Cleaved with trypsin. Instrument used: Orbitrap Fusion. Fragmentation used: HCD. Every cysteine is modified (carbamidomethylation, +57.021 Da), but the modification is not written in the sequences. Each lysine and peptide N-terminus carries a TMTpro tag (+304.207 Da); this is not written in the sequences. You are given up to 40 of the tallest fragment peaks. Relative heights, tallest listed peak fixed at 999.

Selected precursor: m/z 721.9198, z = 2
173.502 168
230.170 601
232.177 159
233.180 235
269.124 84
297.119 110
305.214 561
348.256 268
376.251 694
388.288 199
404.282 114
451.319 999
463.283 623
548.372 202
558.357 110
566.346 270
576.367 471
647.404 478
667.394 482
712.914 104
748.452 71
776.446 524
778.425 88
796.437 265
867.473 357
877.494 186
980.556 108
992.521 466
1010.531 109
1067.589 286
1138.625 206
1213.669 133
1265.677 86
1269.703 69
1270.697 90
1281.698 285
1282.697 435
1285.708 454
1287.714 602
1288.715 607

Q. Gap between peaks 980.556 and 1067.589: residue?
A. Peak-to-peak difference 87.033; matches serine (S), residue mass 87.032.

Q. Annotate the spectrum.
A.
* 305.214 = tag ion
* 348.256 = a1
* 376.251 = b1
* 451.319 = y1
* 463.283 = b2
* 548.372 = a3
* 558.357 = b3-H2O
* 566.346 = y2
* 576.367 = b3
* 647.404 = b4
* 667.394 = y3
* 712.914 = precursor-H2O(2+)
* 748.452 = a5
* 776.446 = b5
* 778.425 = y4-H2O
* 796.437 = y4
* 867.473 = y5
* 877.494 = b6
* 980.556 = y6
* 992.521 = b7
* 1067.589 = y7

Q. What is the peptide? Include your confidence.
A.
#1 ASLAETDK | secure

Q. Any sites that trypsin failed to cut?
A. Zero missed sites.

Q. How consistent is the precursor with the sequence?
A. Calc. m/z 721.9210, error -1.6 ppm.

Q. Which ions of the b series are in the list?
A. b1, b2, b3, b4, b5, b6 and b7.

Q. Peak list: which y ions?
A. y1, y2, y3, y4, y5, y6 and y7.